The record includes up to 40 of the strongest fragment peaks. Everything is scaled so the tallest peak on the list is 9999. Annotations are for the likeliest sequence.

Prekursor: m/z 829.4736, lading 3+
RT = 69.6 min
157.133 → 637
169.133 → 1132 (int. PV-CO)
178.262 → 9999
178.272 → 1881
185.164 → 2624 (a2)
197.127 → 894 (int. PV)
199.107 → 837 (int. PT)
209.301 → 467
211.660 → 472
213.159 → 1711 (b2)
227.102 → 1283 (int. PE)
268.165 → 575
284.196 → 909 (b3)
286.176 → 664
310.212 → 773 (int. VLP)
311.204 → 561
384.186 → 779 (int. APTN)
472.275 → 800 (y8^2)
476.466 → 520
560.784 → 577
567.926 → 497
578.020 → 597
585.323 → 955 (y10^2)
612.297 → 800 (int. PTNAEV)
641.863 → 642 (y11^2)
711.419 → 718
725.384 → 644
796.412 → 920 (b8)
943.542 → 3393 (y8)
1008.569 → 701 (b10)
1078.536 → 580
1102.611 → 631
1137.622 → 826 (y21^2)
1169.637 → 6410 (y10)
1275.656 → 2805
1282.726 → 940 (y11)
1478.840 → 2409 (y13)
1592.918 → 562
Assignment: VIAPTNAEVLPVLPEPESLELKK 90%
PTMs: none
Chemical formula: C114H192N26O35
Explained intensity: 56%
Backbone bonds with an ion: 7 of 22
Measured neutral mass: 2485.399 Da

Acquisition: Recorded for this sample: organism: Papio (baboon). Digestion protease: trypsin. Peptides were fragmented with HCD and the spectra were recorded on Orbitrap Fusion Lumos.